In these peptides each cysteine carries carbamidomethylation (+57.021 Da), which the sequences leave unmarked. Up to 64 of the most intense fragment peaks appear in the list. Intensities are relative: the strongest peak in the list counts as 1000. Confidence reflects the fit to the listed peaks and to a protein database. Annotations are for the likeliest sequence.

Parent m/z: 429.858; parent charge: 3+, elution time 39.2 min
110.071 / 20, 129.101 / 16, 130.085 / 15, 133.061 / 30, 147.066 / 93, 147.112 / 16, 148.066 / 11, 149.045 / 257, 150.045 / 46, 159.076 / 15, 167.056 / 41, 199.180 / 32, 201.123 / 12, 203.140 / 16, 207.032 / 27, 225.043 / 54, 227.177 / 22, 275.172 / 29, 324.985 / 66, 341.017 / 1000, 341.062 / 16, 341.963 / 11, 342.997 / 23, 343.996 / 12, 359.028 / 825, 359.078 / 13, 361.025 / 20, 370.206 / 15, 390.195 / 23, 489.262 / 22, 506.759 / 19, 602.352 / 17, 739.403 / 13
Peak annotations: y(1) at 147.112, y(3) at 275.172, y(4) at 390.195, y(5) at 489.262, y(6) at 602.352, y(7) at 739.403, y(7)++ at 370.206, y(10)++ at 506.759, y(1)-H2O at 129.101, y(1)-NH3 at 130.085, y(2)-NH3 at 201.123, immonium H at 110.071
Likeliest peptide: DCGSEHLVDGAK
Estimated probability: 90%
Formula: C51H82N16O21S; Matched intensity: 8%; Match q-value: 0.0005; Residues the ladder does not order: D1-C2, G3-E5, G10-A11

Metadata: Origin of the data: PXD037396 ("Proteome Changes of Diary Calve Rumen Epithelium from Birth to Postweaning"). The sample was prepared from Bos taurus. Sample conditions: strain: Holstein; material: rumen epithelium. The protease used was trypsin. Instrument used: Q Exactive HF. Fragmentation used: HCD.